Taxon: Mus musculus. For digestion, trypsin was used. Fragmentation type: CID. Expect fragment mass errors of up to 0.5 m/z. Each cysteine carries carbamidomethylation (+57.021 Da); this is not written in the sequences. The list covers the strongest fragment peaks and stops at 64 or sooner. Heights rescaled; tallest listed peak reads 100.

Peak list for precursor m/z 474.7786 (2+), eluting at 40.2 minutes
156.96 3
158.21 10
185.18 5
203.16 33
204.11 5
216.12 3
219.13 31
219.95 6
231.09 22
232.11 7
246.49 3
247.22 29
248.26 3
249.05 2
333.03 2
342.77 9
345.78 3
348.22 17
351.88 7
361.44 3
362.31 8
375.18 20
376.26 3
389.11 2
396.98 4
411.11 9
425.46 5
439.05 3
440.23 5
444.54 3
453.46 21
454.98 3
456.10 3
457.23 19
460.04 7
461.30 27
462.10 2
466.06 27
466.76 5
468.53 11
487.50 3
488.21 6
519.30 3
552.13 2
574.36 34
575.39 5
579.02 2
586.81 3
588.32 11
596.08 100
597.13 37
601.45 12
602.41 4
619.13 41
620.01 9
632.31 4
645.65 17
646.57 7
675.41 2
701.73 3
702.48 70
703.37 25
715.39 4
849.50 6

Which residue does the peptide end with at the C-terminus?
Lysine (K).

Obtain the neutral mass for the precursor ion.
Neutral mass: 947.543 Da; formula: (m/z − 1.00728) × 2.

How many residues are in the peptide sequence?
The peptide is 8 residues long.

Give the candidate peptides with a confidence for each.
VFQILNSK (99%)

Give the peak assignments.
216.12 y2-H2O
219.13 a2
231.09 y4(2+)
247.22 b2
342.77 y6-H2O(2+)
348.22 y3
375.18 b3
376.26 b3 isotope
461.30 y4
462.10 y4 isotope
466.06 precursor-H2O(2+)
574.36 y5
575.39 y5 isotope
601.45 b5
602.41 b5 isotope
702.48 y6
703.37 y6 isotope
715.39 b6
849.50 y7